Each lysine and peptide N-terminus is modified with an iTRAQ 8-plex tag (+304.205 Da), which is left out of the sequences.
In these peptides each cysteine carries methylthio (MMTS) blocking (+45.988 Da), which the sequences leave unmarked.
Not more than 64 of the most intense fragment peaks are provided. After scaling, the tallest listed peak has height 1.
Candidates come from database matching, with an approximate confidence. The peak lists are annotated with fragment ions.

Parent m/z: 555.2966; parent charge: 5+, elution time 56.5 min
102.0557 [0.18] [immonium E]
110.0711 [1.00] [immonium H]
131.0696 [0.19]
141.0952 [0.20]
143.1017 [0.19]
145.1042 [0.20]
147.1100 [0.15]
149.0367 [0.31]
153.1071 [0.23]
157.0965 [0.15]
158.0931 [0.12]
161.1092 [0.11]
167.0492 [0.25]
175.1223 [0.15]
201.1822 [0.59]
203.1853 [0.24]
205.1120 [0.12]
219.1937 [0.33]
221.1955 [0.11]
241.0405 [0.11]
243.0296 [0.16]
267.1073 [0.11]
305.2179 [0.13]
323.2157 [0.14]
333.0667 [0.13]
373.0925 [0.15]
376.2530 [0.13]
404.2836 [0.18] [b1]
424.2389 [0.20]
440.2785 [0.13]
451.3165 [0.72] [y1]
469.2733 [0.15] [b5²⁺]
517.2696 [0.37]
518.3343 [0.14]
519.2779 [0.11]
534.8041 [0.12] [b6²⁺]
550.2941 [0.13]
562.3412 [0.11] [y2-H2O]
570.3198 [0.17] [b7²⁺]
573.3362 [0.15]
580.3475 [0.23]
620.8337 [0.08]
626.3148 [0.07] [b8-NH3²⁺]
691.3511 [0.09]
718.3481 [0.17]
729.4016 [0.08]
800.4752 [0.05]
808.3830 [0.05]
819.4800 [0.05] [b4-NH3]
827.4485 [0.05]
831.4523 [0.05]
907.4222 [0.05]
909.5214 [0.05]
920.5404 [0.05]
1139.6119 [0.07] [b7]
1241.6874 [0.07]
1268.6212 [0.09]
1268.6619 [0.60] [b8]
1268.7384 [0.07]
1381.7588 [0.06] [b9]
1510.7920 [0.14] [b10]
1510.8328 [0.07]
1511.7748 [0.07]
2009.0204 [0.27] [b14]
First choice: VREFTMAEIEHFVDPSEK
Assignment confidence: almost certain
PTMs: only the fixed ones
Molecular formula: C110[13C]14H194N30[15N]2O37S
Calculated monoisotopic mass: 2771.4414 Da
Precursor mass error: +1.9 ppm
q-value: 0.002

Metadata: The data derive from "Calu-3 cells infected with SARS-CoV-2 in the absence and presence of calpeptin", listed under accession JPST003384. Material from Homo sapiens was analysed. Experimental condition: strain: Calu-3; material: cells. Protein cleavage by trypsin. Note that the instrument was TripleTOF 5600.